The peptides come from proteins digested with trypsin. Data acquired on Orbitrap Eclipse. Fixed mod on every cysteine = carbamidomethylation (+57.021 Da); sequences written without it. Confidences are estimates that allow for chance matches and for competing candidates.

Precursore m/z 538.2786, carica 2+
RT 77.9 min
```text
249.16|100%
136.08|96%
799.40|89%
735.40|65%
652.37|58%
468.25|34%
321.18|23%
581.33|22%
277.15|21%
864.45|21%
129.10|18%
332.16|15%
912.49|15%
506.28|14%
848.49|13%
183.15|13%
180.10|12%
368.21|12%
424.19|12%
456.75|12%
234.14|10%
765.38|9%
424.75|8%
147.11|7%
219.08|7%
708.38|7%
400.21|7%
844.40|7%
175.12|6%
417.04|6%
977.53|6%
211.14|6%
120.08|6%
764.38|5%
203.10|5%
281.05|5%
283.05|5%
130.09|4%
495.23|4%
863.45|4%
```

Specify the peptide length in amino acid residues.
Number of residues: 9.

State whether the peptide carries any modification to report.
Yes. The peptide carries the following: oxidation on M3.

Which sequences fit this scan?
YLM[Oxidation]ALFSSK
Est. probability: 99%
Other possibilities: none close

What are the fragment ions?
mz,ion
120.08,F immonium
129.10,y1-H2O+
130.09,y1-NH3+
136.08,Y immonium
147.11,y1+
219.08,M[Oxidation]A internal
234.14,y2+
249.16,a2+
277.15,b2+
321.18,y3+
332.16,LM[Oxidation]A internal
368.21,y7-CH4SO++
400.21,y7++
424.19,b3+
424.75,y8-CH4SO++
456.75,y8++
468.25,y4+
495.23,b4+
506.28,prec-CH4SO++
581.33,y5+
652.37,y6+
735.40,y7-CH4SO+
799.40,y7+
848.49,y8-CH4SO+
912.49,y8+

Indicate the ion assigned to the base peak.
The peak at m/z 249.16 belongs to a2+, i.e. the first 2 residues (YL), charge 1+, minus CO.

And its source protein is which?
PspA protein (pspA, P9WHP5), residues 11 to 19.

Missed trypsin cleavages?
No missed cleavages.